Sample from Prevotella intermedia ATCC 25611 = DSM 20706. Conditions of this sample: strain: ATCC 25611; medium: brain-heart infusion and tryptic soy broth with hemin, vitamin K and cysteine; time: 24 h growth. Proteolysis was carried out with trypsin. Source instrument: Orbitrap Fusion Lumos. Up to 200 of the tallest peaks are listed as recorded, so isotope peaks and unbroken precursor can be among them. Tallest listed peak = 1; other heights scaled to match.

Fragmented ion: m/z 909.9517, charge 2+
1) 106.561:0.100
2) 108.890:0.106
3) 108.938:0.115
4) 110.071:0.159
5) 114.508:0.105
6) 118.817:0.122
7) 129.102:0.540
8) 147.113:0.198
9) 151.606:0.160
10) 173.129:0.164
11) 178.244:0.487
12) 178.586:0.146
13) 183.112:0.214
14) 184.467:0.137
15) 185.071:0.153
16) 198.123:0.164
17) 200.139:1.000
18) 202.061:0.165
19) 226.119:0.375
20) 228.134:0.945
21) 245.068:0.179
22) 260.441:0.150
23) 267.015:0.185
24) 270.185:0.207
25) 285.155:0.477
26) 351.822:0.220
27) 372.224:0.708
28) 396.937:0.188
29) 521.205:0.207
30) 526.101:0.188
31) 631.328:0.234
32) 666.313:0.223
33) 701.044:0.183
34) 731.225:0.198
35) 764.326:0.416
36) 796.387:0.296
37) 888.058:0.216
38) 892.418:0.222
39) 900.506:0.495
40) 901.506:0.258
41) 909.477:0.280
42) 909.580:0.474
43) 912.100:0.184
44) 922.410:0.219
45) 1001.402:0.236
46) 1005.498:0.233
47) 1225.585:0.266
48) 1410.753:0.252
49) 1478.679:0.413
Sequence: NILSEEQLKNM[Dioxidation]DPQK, probability 0.85
Molecular formula: C75H127N21O29S
Calculated mass: 1817.8829 Da
Bond coverage: 7 of 14
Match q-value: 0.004
Neutral mass: 1817.889 Da
Ion assignments: 200.139: a2; 228.134: b2; 372.224: y3; 129.102: y1-H2O; 764.326: y6; 1478.679: y12; 796.387: y13 2+; 1005.498: y8; 892.418: y7; 521.205: KNM[Dioxidation]D internal; 147.113: y1